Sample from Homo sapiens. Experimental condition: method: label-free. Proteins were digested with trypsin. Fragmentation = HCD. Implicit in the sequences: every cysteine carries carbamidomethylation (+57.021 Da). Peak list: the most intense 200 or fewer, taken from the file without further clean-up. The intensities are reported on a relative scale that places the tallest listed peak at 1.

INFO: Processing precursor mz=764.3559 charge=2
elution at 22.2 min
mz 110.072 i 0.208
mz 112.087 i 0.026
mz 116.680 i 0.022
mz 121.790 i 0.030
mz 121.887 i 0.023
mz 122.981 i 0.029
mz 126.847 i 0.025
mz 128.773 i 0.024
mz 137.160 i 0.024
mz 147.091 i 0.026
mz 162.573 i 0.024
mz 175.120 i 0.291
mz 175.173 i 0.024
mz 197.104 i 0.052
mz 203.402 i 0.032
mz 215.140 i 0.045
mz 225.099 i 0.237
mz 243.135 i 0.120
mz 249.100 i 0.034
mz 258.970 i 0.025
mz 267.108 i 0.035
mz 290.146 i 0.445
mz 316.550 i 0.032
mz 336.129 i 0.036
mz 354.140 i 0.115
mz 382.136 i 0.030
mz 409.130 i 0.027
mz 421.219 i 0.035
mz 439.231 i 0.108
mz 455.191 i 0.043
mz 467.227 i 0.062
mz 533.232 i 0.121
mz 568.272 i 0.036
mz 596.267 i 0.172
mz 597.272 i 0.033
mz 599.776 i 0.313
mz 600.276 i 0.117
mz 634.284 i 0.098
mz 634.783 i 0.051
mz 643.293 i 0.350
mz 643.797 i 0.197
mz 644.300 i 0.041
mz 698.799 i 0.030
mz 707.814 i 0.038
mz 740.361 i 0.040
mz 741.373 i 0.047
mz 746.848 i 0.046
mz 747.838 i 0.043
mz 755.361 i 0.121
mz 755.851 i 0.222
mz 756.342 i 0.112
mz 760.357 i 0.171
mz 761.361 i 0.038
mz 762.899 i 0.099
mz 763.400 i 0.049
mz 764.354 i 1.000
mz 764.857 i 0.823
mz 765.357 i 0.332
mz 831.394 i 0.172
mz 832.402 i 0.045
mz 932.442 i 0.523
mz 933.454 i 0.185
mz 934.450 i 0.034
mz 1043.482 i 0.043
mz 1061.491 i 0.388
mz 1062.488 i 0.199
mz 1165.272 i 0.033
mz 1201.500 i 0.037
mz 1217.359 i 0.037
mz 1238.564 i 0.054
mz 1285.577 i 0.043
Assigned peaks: 175.120 y1 +R, 290.146 y2 +D, 533.232 y4 +QD, 760.357 y6 +NL, 831.394 y7 +A, 932.442 y8 +T, 1061.491 y9 +E, 599.776 y10^2+ +H, 1285.577 y11 +S, 643.293 y11^2+, 707.814 y12^2+ +E, 243.135 b2 +IE, 467.227 b4 +SH, 596.267 b5 +E, 1238.564 b11, 1043.482 y9-H2O, 634.284 y11-H2O^2+, 215.140 a2, 439.231 a4, 568.272 a5, 764.354 precursor^2+, 197.104 int(SH-CO), 225.099 int(SH), 249.100 int(HE-H2O), 267.108 int(HE), 336.129 int(ESH-H2O), 354.140 int(ESH), 455.191 int(SHET), 110.072 H immonium, 112.087 R-NH3 immonium, 597.272 b5 M+1, 600.276 y10^2+ M+1, 634.783 y11-H2O^2+ M+1, 643.797 y11^2+ M+1, 644.300 y11^2+ M+2, 761.361 y6 M+1, 764.857 precursor^2+ M+1, 765.357 precursor^2+ M+2, 832.402 y7 M+1, 1062.488 y9 M+1
First choice: IESHETANLQDDR
Confidence: 99%
Close rivals: nothing close
Modified residues: none; Elemental formula: C61H98N20O26; Precursor error: +0.7 ppm; Explained intensity: 82%; Protein match: PHD finger protein 3 (PHF3, Q92576); Observed mass: 1526.697 Da; Residues whose order the peaks leave open: N8-L9, Q10-D11